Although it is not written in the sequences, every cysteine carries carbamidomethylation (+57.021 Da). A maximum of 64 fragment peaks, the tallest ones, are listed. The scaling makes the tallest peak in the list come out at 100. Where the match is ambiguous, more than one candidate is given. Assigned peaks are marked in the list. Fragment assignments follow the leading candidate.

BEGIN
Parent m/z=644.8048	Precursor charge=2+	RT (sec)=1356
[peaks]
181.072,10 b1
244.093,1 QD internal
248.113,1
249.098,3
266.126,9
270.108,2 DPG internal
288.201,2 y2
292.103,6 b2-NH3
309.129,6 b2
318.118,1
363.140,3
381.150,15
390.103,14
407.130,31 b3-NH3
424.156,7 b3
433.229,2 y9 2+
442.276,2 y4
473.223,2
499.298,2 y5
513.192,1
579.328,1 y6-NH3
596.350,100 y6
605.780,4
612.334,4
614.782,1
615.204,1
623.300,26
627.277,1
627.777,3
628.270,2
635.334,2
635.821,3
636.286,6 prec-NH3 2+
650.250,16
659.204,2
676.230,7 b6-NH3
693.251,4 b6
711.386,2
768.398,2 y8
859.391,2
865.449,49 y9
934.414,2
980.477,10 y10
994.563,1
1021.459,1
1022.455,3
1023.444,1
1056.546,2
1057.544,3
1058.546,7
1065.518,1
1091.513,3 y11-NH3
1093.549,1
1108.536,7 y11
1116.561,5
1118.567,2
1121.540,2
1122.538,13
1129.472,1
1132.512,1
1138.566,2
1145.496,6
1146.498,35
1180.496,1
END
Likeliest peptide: (+43.01)-HQDPGDPGPGIR
How sure: very high
Source protein: Nonsense-mediated mRNA decay factor SMG8 (SMG8, Q8ND04); Protein positions: 82-93; Observed mass: 1287.595 Da

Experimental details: Derived from Homo sapiens. The sample: strain: BT-474; material: cultured breast cancer cells; extract: full proteome, hydrophilic strong anion exchange fractionation; fraction: 8. Proteins were digested with trypsin. The data were collected using HCD fragmentation.